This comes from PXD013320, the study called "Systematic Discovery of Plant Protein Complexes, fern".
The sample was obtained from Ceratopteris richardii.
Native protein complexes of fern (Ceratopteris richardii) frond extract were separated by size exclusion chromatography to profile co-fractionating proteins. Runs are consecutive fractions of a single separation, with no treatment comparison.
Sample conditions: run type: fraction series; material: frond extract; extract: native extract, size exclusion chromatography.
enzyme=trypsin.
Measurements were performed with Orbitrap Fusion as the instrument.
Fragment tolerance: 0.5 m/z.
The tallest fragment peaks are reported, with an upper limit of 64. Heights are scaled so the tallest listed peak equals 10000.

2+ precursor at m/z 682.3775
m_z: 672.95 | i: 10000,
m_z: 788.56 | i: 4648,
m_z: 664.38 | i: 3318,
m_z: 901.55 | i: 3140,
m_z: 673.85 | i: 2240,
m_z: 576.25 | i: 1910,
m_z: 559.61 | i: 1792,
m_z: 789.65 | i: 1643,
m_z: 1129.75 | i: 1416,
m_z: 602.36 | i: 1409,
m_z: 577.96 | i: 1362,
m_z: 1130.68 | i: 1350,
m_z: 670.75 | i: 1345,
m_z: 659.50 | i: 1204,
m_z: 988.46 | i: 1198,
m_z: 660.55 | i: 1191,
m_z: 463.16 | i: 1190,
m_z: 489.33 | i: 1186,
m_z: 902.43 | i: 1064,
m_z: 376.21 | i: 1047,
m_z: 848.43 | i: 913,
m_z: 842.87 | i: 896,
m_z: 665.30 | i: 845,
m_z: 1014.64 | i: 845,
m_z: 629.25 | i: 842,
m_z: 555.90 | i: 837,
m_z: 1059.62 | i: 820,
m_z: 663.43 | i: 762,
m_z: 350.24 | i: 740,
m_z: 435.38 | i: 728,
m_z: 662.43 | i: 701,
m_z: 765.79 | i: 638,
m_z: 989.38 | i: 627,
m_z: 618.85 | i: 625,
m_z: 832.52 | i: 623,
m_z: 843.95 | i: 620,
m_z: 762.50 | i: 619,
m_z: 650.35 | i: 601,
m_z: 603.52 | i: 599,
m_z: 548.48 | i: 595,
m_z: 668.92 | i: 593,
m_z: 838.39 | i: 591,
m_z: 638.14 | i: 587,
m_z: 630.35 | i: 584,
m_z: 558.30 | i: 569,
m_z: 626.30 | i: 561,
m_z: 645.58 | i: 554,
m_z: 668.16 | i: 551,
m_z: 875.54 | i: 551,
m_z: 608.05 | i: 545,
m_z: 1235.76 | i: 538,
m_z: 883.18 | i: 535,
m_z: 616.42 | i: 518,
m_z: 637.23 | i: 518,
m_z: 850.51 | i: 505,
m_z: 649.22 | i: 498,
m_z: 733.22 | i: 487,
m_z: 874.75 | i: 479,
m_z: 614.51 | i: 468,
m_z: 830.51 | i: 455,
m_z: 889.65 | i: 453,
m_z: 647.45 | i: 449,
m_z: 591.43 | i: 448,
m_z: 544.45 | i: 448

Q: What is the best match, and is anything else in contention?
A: FSDLLDALIAASK
Estimated confidence: high
Competing matches: n/a

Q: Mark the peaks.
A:
  350.24 b3
  376.21 y4
  435.38 a4
  463.16 b4
  489.33 y5
  558.30 b5-H2O
  576.25 b5
  602.36 y6
  603.52 y6 iso1
  663.43 a6
  672.95 prec-H2O²⁺
  762.50 b7
  788.56 y8
  789.65 y8 iso1
  875.54 b8
  901.55 y9
  902.43 y9 iso1
  988.46 b9
  989.38 b9 iso1
  1014.64 y10
  1059.62 b10
  1129.75 y11